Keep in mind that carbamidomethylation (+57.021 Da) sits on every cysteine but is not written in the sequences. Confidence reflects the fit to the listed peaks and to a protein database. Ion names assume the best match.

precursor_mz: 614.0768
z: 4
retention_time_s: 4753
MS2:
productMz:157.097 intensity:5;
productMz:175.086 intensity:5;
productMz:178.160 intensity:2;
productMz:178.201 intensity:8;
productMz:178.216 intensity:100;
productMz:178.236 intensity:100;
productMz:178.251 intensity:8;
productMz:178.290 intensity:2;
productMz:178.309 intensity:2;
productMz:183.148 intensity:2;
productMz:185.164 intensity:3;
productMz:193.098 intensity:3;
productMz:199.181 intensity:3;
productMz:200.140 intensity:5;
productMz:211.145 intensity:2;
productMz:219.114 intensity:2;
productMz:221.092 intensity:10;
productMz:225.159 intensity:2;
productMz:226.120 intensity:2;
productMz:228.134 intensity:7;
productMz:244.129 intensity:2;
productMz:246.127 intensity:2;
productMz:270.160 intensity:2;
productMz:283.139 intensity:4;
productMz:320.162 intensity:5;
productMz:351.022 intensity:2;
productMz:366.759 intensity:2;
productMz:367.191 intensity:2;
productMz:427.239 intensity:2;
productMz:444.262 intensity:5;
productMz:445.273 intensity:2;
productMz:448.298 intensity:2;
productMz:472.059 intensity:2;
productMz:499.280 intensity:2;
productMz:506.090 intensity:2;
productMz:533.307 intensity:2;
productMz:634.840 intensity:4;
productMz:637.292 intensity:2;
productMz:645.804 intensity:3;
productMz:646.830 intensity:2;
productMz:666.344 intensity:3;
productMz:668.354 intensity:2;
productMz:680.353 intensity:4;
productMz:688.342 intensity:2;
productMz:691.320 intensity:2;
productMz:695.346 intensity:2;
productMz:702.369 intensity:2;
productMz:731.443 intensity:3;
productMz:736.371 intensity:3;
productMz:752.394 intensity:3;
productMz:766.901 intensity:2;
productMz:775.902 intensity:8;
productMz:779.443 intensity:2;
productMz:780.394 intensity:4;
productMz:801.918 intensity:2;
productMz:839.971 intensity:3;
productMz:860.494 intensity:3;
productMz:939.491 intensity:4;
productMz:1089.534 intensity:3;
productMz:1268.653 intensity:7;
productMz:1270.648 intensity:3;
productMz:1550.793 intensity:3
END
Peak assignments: 533.307 = y4, 731.443 = y6, 860.494 = y7, 499.280 = y8 2+, 1268.653 = y11, 634.840 = y11 2+, 1550.793 = y14, 775.902 = y14 2+, 221.092 = b2, 320.162 = b3, 444.262 = y3-H2O, 766.901 = y14-H2O 2+, 193.098 = a2
Leading candidate: YGVINLDKPANPSSHEVVAW[Oxidation]IK (0.40)

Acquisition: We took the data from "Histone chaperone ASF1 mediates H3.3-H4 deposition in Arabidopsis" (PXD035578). Sample organism: Arabidopsis thaliana. Sample conditions: strain: Col-0; method: IP-MS, 140 min gradient, Orbitrap. Protease: trypsin. Frag. method: HCD.